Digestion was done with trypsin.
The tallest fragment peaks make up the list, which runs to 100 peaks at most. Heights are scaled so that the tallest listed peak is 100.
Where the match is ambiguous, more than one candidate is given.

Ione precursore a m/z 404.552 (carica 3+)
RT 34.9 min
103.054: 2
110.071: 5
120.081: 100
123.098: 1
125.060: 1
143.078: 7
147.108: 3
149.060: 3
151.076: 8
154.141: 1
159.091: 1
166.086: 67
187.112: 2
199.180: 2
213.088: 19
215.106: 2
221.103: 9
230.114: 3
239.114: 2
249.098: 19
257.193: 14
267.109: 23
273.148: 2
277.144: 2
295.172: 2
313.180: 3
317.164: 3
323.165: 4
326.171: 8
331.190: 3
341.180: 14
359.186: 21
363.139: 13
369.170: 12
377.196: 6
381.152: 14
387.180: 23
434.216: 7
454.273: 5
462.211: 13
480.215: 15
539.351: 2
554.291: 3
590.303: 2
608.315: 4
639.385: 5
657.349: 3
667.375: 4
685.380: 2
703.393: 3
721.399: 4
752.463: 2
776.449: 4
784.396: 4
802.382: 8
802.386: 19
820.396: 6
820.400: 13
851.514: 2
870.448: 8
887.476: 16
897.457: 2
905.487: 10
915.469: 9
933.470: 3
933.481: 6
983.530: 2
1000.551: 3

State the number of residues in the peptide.
The peptide is 10 residues long.

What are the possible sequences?
#1 EHNVKPDILF 0.99

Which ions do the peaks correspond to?
110.071 H immonium
120.081 F immonium
166.086 y1
213.088 int. PD
239.114 a2
249.098 b2-H2O
267.109 b2
326.171 int. PDI
341.180 int. KPD
363.139 b3-H2O
381.152 b3
462.211 b4-H2O
590.303 b5-H2O
608.315 b5
802.382 b7-H2O
820.396 b7
905.487 a8
915.469 b8-H2O
933.481 b8

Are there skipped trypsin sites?
Missed sites: 0.

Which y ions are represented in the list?
y1.